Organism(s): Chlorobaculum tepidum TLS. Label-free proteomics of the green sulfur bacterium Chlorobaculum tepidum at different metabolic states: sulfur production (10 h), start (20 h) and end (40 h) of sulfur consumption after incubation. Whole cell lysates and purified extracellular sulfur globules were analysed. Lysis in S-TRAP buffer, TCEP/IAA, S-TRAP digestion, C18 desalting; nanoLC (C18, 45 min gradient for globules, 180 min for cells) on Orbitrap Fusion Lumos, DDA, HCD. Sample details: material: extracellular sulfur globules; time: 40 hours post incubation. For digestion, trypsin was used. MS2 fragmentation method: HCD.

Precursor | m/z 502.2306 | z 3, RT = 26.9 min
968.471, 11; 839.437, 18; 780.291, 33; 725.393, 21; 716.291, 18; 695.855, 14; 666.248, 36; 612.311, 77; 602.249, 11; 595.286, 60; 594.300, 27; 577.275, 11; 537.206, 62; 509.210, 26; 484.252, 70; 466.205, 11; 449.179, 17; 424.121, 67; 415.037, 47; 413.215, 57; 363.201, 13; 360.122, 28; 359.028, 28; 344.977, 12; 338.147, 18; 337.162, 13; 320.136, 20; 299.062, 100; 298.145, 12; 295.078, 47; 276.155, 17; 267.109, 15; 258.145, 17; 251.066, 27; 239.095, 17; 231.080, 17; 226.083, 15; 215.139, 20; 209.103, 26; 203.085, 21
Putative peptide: M[Oxidation]M[Oxidation]EIENIQAHEK (99%)
Formula: C61H101N17O23S2
Precursor mass error: +0.1 ppm
Share of listed intensity explained: 71%
Cleavages seen: 9 of 11
Taxon: Chlorobaculum tepidum
Precursor neutral mass: 1503.670 Da
Ions assigned: {"209.103": "int. AH", "231.080": "b2-CH4SO", "258.145": "y2-H2O", "267.109": "int. HE", "276.155": "y2", "295.078": "b2", "298.145": "y5-NH3^2", "320.136": "int. AHE-H2O", "337.162": "int. QAH", "338.147": "int. AHE", "360.122": "b3-CH4SO", "363.201": "y6^2", "413.215": "y3", "424.121": "b3", "466.205": "int. QAHE", "484.252": "y4", "509.210": "a4", "537.206": "b4", "594.300": "y5-H2O", "595.286": "y5-NH3", "602.249": "b5-CH4SO", "612.311": "y5", "666.248": "b5", "716.291": "b6-CH4SO", "725.393": "y6", "780.291": "b6", "839.437": "y7"}